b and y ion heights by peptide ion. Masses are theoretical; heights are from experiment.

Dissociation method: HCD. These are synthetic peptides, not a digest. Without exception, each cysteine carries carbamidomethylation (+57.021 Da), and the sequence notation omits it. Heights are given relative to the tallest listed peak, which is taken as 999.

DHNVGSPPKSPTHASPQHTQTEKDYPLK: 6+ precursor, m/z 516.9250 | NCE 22
[147.1128, 419] [y1+], [179.1284, 51] [y3++], [253.0931, 999] [b2+], [262.1166, 125] [b5++], [305.6326, 253] [b6++], [318.1736, 106] [y5++], [354.1590, 64] [b7++], [357.2496, 350] [y3+],
[367.1360, 166] [b3+], [408.2153, 215] [y10+++], [452.2215, 509] [b13+++], [453.9016, 145] [y11+++], [466.2045, 175] [b4+], [475.9005, 261] [b14+++], [497.2662, 64] [y8++], [504.9112, 364] [b15+++],
[510.2489, 326] [b10++], [523.2260, 242] [b5+], [528.9387, 348] [y13+++], [537.2621, 59] [b16+++], [557.9494, 228] [y14+++], [561.2955, 199] [y9++], [579.9483, 248] [b17+++], [581.6284, 458] [y15+++],
[609.2991, 165] [b12++], [610.2579, 542] [b6+], [611.8193, 454] [y10++], [625.6346, 110] [b18+++], [627.3148, 279] [y16+++], [635.3399, 176] [y5+], [680.3488, 247] [y11++], [869.4188, 69] [b17++]

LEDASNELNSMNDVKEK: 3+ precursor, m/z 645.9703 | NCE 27
[147.1128, 17] [y1+], [243.1339, 273] [b2+], [276.1554, 35] [y2+], [358.1609, 70] [b3+], [404.2504, 43] [y3+], [429.1980, 20] [b4+], [432.2182, 8] [y7++], [475.7342, 20] [y8++],
[503.3188, 28] [y4+], [532.7557, 27] [y9++], [589.2977, 29] [y10++], [618.3457, 10] [y5+], [630.2729, 18] [b6+], [653.8190, 22] [y11++], [710.8405, 61] [y12++], [732.3887, 53] [y6+],
[754.3565, 166] [y13++], [759.3156, 36] [b7+], [789.8751, 137] [y14++], [847.3885, 999] [y15++], [863.4291, 23] [y7+], [911.9098, 298] [y16++], [950.4612, 71] [y8+], [1064.5040, 94] [y9+],
[1177.5881, 44] [y10+], [1306.6307, 7] [y11+]

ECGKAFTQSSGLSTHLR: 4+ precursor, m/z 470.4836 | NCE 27
[175.1190, 125] [y1+], [213.1346, 52] [y3++], [263.6584, 50] [y4++], [288.2030, 86] [y2+], [290.0805, 21] [b2+], [290.8312, 37] [y8+++], [307.1745, 150] [y5++], [319.8419, 25] [y9+++],
[362.5281, 33] [y10+++], [363.7165, 69] [y6++], [392.2272, 274] [y7++], [397.6787, 23] [b7++], [425.2619, 104] [y3+], [435.7432, 442] [y8++], [479.2592, 999] [y9++], [526.3096, 182] [y4+],
[530.6180, 256] [y15+++], [543.2885, 153] [y10++], [583.9615, 62] [y16+++], [593.8124, 89] [y11++], [613.3416, 580] [y5+], [667.3466, 58] [y12++], [693.3025, 21] [b6+], [702.8651, 79] [y13++],
[726.4257, 43] [y6+], [783.4471, 127] [y7+], [870.4792, 96] [y8+], [957.5112, 50] [y9+]